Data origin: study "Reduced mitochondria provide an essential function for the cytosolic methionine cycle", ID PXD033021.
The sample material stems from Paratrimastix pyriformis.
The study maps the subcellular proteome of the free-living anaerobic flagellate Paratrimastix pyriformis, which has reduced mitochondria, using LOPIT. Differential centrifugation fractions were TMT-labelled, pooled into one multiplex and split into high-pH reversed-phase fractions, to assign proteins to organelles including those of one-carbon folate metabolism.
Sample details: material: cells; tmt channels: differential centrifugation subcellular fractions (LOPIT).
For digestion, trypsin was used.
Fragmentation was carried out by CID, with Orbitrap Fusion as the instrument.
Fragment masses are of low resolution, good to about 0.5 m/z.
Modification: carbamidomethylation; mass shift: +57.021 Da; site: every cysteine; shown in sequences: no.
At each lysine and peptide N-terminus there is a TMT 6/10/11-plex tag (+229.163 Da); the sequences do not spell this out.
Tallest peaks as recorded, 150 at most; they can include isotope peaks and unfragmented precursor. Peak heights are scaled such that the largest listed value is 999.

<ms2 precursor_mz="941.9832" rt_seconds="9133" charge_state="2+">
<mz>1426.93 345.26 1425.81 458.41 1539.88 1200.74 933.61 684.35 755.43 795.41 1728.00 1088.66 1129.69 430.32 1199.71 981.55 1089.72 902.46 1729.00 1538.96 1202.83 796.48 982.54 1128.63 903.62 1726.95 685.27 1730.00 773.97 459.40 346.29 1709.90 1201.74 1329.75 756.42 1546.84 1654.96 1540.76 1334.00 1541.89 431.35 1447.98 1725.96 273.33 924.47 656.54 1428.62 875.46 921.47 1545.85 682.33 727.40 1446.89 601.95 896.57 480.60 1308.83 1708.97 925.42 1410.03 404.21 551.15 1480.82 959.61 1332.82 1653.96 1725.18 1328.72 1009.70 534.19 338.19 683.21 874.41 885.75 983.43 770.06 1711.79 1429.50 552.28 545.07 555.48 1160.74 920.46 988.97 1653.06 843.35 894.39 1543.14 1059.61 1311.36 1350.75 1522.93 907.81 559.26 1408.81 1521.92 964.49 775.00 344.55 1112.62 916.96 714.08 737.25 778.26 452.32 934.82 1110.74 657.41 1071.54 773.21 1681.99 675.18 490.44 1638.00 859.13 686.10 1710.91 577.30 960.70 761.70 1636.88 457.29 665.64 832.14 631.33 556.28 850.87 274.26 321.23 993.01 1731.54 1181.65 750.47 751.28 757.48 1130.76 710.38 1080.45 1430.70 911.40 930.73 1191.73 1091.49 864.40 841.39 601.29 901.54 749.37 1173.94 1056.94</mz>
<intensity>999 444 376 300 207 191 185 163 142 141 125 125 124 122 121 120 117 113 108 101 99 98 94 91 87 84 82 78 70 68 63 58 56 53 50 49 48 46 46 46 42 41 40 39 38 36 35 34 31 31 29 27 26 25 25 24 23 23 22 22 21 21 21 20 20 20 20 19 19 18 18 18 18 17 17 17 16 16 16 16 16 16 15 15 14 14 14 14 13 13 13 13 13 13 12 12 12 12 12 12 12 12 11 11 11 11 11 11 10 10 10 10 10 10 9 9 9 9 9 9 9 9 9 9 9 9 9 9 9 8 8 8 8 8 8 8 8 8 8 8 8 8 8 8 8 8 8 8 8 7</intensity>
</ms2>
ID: DLPEAFGQ[Deamidated]LMNVYR (prob. 0.98)
Mods: deamidation on Q8 | Elemental formula: C82[13C]4H132N19[15N]O25S | Calculated monoisotopic mass: 1881.9498 Da | Mass error: +1.1 ppm | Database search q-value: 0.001 | Protein match: Pyruvate, phosphate dikinase (PPDK, A0SNX6) | Location: 291-304 | Measured neutral mass: 1881.952 Da | Residues the ladder does not order: P3-E4
Fragment annotation: 345.26 (b1), 430.32 (a2), 458.41 (b2), 459.40 (b2 M+1), 656.54 (a4), 682.33 (y5), 684.35 (b4), 685.27 (b4 M+1), 727.40 (a5), 755.43 (b5), 756.42 (b5 M+1), 795.41 (y6), 902.46 (b6), 924.47 (y7), 925.42 (y7 M+1), 959.61 (b7), 960.70 (b7 M+1), 981.55 (y8), 982.54 (y8 M+1), 1088.66 (b8), 1128.63 (y9), 1199.71 (y10), 1332.82 (b10), 1425.81 (y12), 1446.89 (b11), 1538.96 (y13), 1545.85 (b12), 1708.97 (b13)